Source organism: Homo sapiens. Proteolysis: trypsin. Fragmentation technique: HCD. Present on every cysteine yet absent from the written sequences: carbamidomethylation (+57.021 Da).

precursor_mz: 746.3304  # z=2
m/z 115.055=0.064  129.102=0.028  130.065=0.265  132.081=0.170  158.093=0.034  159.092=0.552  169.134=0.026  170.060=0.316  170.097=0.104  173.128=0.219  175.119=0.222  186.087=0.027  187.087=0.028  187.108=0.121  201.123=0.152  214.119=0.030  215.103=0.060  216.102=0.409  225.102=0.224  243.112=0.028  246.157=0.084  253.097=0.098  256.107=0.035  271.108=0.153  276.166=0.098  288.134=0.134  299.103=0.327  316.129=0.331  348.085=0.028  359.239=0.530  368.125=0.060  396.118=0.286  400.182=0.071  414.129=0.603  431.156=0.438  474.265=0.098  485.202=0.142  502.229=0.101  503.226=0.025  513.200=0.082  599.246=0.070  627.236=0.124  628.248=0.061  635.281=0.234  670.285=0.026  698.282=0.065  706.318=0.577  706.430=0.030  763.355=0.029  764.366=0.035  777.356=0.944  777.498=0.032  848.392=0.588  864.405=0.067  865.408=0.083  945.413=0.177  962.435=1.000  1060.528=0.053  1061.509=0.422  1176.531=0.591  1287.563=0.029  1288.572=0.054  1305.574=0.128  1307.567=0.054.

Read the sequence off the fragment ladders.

Precursor at m/z 746.3304 and 2+, hence neutral mass 1490.646 Da.

y series read C-terminus first; origin at water plus a proton (19.018):
y1 175.119: +156.101 = R
y2 246.157: +71.038 = A
y3 359.239: +113.082 = L/I
y4 474.265: +115.026 = D
y 962.435: +488.170 = a gap, left open
y 1061.509: +99.074 = V
y 1176.531: +115.022 = D
y 1305.574: +129.043 = E
Gap between the last y ion and the whole peptide (MH+): 186.08 = W

b series read N-terminus first; origin at a proton (1.007):
b2 316.129: +315.122 = a gap (could be E + W, in either order)
b3 431.156: +115.027 = D

Putting the steps together: WEDV{488.170}DLAR. This is not a full sequence. Each L may be isoleucine.

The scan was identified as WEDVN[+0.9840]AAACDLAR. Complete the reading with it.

Gap 488.170 -> N[+0.9840]AAAC[+57.0215] (488.169)
Total: 1490.646 Da calculated, 1490.646 Da from the precursor.

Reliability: 99%
Peak annotations:
175.119 y1+
246.157 y2+
359.239 y3+
474.265 y4+
962.435 y9+
1061.509 y10+
1176.531 y11+
1305.574 y12+
316.129 b2+
431.156 b3+
158.093 y1-NH3+
945.413 y9-NH3+
1287.563 y12-H2O+
627.236 b5-H2O+
698.282 b6-H2O+
288.134 a2+
187.108 internal DV-CO
214.119 internal AAA
215.103 internal DV
159.092 imm(W)